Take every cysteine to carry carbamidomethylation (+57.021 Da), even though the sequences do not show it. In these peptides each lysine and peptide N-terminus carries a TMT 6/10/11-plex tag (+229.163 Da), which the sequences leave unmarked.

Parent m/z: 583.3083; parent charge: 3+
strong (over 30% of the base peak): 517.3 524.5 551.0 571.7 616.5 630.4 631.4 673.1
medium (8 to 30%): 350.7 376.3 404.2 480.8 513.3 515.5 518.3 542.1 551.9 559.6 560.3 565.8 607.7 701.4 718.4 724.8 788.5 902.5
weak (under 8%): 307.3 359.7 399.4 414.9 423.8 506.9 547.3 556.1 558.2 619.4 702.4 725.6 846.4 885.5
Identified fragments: 404.2 y(3), 517.3 y(4), 630.4 y(5), 701.4 y(6), 788.5 y(7), 902.5 y(8), 724.8 y(14)^2+, 718.4 b(6), 359.7 b(6)^2+, 846.4 b(7), 423.8 b(7)^2+, 480.8 b(8)^2+, 524.5 b(9)^2+, 616.5 b(11)^2+, 673.1 b(12)^2+, 885.5 y(8)-NH3, 506.9 y(9)-H2O^2+, 414.9 b(7)-H2O^2+, 551.0 b(10)-H2O^2+, 515.5 b(9)-H2O^2+ or y(9)^2+, 559.6 y(10)^2+ or b(10)^2+, 518.3 y(4) isotope, 702.4 y(6) isotope
Peptide call: AASTASQNSAIINDR [99%]
Calculated mass: 1746.9063 Da
Precursor error: -1.9 ppm
Intensity explained: 71%
Bonds covered: 8 of 14
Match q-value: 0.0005
Taxon: Mus musculus
Neutral mass: 1746.903 Da
Order taken from the database: A2-S6, N13-R15

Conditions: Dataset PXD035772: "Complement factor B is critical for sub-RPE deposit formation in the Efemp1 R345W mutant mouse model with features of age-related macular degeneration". Derived from Mus musculus. Protease for the digest: trypsin. The measurements used Orbitrap Fusion Lumos as the mass spectrometer and CID for fragmentation. Fragments were measured at unit resolution, so match them within 0.5 m/z.